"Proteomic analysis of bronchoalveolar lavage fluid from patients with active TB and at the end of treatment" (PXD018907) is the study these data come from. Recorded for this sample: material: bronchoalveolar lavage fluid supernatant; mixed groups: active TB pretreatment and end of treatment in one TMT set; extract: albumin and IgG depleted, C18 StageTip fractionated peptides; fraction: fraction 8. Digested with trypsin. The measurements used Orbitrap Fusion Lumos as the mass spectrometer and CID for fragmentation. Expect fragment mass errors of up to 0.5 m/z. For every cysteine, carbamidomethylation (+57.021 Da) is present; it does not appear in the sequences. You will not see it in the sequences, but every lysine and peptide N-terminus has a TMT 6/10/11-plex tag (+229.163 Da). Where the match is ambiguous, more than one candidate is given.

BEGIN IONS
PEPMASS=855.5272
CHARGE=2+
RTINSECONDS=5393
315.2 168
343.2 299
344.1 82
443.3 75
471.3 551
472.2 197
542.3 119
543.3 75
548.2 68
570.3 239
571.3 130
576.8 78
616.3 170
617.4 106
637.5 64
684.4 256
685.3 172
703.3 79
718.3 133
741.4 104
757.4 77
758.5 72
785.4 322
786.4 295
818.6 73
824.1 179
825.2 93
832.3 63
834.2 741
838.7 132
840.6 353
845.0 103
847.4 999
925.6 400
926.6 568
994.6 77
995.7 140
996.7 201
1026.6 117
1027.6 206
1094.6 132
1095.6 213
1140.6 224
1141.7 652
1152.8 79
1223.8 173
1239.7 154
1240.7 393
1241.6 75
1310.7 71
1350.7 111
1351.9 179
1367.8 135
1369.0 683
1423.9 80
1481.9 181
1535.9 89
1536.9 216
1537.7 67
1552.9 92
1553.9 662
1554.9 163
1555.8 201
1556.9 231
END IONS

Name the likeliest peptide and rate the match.
LQVNTPLVGASLLR
Probability correct: 99%
Competing matches: nothing close

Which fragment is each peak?
847.4 precursor-NH3++ | 471.3 b2 | 925.6 y9 | 785.4 b5 | 343.2 b1 | 684.4 b4 | 570.3 b3 | 1140.6 y11 | 472.2 b2 isotope | 616.3 y6 | 315.2 a1 | 1239.7 y12 | 995.7 b7 | 1367.8 y13 | 1094.6 b8 | 542.3 a3 or y5-NH3 | 1026.6 y10 | 1350.7 y13-NH3 | 1535.9 b13 | 757.4 a5 | 443.3 a2

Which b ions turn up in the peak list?
b1, b2, b3, b4, b5, b7, b8 and b13.

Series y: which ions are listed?
y6, y9, y10, y11, y12 and y13.

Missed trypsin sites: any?
Count: 0.